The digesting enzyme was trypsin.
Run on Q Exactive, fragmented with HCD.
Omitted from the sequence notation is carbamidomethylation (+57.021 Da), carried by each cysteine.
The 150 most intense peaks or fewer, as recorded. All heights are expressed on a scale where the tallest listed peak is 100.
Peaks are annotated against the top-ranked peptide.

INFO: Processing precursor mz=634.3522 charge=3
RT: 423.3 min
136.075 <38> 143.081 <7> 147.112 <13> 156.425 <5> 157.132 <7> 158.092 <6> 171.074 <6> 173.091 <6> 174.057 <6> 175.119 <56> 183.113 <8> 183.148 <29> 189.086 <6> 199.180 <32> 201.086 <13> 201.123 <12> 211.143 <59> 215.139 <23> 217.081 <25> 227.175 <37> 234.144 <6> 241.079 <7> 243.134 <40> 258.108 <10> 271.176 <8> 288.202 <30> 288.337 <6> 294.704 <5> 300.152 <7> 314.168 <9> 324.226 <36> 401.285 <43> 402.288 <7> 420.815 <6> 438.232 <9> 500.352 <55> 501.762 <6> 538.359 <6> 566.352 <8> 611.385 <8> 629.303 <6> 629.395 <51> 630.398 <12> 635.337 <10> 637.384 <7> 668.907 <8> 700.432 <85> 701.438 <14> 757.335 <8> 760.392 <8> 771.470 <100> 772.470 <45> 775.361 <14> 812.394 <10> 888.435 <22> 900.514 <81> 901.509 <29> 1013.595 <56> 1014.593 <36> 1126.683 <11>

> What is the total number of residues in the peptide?
Peptide length = 18 residues.

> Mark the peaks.
y1	175.119
y2	288.202
y3	401.285
y4	500.352
y5	629.395
y6	700.432
y7	771.470
y8	900.514
y9	1013.595
y10	1126.683
y12^2	668.907
b3	258.108
b8	775.361
b9	888.435
y1-NH3	158.092
y2-NH3	271.176
y5-H2O	611.385
internal-AA	143.081
internal-AE-CO	173.091
internal-PL-CO	183.148
internal-ES-CO	189.086
internal-LI-CO	199.180
internal-AE	201.086
internal-PL	211.143
internal-LE-CO	215.139
internal-ES	217.081
internal-LI	227.175
internal-LE	243.134
internal-AEV	300.152
internal-LEA	314.168
internal-PLI	324.226
internal-PLILE	566.352
immonium Y	136.075
y3 isotope	402.288
y5 isotope	630.398
y6 isotope	701.438
y7 isotope	772.470
y9 isotope	1014.593

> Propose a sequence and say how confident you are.
- GAESGYPLILEAAEVILR: high